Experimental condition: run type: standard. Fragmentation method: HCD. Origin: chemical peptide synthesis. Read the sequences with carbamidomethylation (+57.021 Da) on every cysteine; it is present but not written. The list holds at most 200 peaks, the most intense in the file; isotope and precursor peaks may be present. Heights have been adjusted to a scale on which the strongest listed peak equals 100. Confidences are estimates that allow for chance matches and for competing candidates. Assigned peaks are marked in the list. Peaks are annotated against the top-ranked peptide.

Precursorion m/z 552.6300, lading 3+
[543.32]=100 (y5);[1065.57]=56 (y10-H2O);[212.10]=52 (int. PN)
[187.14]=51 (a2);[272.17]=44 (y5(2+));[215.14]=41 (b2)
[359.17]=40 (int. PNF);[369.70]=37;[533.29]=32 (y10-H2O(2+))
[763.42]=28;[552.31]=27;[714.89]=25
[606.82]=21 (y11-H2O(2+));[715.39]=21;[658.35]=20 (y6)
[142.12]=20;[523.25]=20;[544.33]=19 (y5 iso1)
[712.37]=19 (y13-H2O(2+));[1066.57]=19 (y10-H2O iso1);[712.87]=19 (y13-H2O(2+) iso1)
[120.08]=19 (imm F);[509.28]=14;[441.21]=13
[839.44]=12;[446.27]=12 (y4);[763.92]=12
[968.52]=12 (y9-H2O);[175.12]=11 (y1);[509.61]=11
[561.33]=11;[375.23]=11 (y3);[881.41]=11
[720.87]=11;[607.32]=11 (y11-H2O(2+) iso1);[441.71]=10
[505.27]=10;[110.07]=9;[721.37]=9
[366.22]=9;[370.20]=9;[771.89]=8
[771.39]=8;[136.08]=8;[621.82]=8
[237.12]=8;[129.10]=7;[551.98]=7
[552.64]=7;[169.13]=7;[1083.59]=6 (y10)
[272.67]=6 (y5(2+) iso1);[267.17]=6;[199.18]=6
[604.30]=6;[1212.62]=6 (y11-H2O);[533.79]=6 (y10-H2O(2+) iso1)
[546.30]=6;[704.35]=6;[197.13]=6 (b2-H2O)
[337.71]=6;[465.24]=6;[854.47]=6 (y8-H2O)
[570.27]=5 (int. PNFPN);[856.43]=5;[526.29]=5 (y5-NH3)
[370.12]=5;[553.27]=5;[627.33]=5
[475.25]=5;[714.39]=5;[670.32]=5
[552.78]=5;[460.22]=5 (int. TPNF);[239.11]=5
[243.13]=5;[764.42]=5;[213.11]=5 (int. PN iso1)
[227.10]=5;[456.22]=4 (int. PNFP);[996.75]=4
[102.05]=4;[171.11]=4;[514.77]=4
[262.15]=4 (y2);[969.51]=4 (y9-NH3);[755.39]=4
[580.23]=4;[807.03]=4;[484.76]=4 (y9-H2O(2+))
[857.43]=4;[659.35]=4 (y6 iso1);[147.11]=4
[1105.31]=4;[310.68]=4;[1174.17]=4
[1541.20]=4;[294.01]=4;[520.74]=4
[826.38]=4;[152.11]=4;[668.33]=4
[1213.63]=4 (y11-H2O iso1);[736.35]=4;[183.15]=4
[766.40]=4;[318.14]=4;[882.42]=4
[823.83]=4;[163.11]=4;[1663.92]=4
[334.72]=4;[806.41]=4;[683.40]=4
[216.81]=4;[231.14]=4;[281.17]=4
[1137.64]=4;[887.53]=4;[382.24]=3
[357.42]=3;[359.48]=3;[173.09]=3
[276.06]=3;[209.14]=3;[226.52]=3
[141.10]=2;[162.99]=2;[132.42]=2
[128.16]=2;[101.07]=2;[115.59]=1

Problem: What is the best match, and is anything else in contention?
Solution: ITPNFPNTLDPAISR
Confidence: 0.99